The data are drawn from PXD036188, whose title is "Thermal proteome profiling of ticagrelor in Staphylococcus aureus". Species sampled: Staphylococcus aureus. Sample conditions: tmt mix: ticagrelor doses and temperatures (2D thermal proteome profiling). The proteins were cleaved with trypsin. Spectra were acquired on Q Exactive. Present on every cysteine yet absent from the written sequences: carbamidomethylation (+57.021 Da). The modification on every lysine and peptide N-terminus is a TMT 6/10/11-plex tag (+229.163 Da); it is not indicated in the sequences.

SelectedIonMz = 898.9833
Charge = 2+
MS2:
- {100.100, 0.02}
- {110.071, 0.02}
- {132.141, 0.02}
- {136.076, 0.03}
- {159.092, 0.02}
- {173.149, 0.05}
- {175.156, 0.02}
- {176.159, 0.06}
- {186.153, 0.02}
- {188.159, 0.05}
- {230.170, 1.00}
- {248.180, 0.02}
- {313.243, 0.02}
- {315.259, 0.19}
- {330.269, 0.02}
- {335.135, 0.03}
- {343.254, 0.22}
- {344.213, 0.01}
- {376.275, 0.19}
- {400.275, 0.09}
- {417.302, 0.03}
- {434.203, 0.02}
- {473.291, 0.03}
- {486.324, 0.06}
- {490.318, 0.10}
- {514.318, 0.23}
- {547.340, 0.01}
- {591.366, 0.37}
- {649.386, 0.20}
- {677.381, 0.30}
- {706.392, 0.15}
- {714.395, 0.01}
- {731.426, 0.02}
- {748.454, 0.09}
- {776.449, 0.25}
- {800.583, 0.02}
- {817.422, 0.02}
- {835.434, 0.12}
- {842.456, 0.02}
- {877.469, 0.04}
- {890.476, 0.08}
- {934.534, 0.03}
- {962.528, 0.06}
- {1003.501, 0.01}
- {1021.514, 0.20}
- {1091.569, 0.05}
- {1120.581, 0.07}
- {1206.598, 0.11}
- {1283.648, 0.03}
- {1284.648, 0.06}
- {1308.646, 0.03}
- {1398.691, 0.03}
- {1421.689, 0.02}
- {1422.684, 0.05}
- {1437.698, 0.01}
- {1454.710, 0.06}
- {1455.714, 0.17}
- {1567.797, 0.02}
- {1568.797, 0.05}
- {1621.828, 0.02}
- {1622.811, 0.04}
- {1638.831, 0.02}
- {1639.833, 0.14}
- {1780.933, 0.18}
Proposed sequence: IGNYVWEDTNK (tentative); LGNYVWEDTNK (tentative)
These differ only by I and L, which have the same mass.
Identified fragments, taking the likeliest candidate:
- 376.275: y1
- 490.318: y2
- 591.366: y3
- 706.392: y4
- 835.434: y5
- 1021.514: y6
- 1120.581: y7
- 1283.648: y8
- 1454.710: y10
- 343.254: b1
- 400.275: b2
- 514.318: b3
- 677.381: b4
- 776.449: b5
- 962.528: b6
- 1091.569: b7
- 1206.598: b8
- 1421.689: b10
- 473.291: y2-NH3
- 817.422: y5-H2O
- 1003.501: y6-H2O
- 315.259: a1
- 486.324: a3
- 649.386: a4
- 748.454: a5
- 934.534: a6
- 890.476: parent-NH3++
- 335.135: internal-GNY
- 434.203: internal-GNYV
- 136.076: imm Y
- 159.092: imm W
- 230.170: cleaved tag